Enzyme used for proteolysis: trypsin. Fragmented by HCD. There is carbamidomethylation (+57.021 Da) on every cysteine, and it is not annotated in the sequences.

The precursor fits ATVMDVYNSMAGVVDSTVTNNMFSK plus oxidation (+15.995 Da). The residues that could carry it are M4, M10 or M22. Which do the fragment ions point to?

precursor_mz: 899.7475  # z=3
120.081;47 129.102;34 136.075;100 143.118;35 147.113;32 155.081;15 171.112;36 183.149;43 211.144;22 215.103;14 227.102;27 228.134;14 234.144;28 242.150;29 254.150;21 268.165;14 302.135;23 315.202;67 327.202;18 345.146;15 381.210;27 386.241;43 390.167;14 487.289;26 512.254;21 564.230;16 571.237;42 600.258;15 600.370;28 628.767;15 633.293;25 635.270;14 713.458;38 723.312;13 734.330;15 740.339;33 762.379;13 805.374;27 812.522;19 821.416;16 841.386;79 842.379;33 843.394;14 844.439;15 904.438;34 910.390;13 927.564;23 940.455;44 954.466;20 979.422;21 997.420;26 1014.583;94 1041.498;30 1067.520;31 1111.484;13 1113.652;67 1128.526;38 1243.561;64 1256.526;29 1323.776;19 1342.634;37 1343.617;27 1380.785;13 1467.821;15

The ion evidence from b6 at 633.293, b8 at 910.390 and b9 at 997.420 matches a modified M4 and not a modification on M10. A modification at M4 accounts for y7 at 841.386, y8 at 940.455 and y11 at 1243.561, whereas one at M22 does not. Modification site M4, peptide ATVM[+15.9949]DVYNSMAGVVDSTVTNNMFSK.

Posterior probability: 99%
Assignments: [(120.08, "immonium F"), (129.10, "y1-H2O"), (136.08, "immonium Y"), (147.11, "y1"), (155.08, "b2-H2O"), (215.10, "DV internal"), (228.13, "AGV internal"), (234.14, "y2"), (254.15, "b3-H2O"), (302.14, "VDS internal"), (327.20, "AGVV internal"), (381.21, "y3"), (512.25, "y4"), (633.29, "b6"), (723.31, "y6-NH3"), (740.34, "y6"), (841.39, "y7"), (842.38, "y16-NH3++"), (910.39, "b8"), (940.46, "y8"), (979.42, "b9-H2O"), (997.42, "b9"), (1041.50, "y9"), (1128.53, "y10"), (1243.56, "y11"), (1256.53, "b12"), (1342.63, "y12")]